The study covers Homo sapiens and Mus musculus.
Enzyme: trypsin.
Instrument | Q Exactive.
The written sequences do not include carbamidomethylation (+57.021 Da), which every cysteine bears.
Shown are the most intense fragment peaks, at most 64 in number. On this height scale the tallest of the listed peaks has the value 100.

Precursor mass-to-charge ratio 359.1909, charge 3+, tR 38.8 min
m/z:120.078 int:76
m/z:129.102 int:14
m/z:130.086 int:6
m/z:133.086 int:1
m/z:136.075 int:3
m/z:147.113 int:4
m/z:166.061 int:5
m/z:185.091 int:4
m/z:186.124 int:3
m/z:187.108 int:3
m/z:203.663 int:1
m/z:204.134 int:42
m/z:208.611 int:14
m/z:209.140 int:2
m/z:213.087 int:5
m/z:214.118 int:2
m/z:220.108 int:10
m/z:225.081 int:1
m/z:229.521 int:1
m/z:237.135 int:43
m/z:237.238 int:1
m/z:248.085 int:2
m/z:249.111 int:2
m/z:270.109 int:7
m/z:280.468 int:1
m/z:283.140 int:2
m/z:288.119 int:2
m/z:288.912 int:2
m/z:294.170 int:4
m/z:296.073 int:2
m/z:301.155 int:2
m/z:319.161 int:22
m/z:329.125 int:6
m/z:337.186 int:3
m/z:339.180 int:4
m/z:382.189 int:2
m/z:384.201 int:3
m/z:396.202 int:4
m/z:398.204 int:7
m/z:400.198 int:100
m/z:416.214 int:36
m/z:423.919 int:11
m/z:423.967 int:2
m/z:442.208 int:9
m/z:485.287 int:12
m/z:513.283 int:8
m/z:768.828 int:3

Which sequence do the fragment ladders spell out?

With a charge of 3+, the precursor at m/z 359.1909 amounts to 1074.551 Da as a neutral molecule.

Series: y; read from: C-terminus; start: water plus a proton (19.018):
y1 147.113: +128.095 = K
y2 204.134: +57.021 = G
y3 319.161: +115.027 = D
y4 416.214: +97.053 = P
Remainder from the last y ion to MH+: 659.34 = a gap of unknown composition

Stepping through the b ions from the N-terminus, beginning from a proton (1.007):
b2 237.135: +236.128 = a gap that could be H + V
b3 400.198: +163.063 = Y
b4 513.283: +113.085 = L/I

The complement of y 416.214 lies 147.07 from b 513.283: F

Combined: [gap 236.128]YLFPDGK. These steps give only the mass of each gap. Read L as L or I.

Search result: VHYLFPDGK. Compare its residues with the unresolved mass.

Gap 236.128 -> VH (236.127)
Total: 1074.550 Da calculated, 1074.551 Da from the precursor.

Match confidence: secure, 99%
Peak labels: 147.113: y1; 204.134: y2; 319.161: y3; 416.214: y4; 208.611: y4²⁺; 237.135: b2; 400.198: b3; 513.283: b4; 129.102: y1-H2O; 130.086: y1-NH3; 186.124: y2-H2O; 187.108: y2-NH3; 398.204: y4-H2O; 382.189: b3-H2O; 209.140: a2; 485.287: a4; 185.091: int PD-CO; 213.087: int PD; 270.109: int PDG; 136.075: imm. Y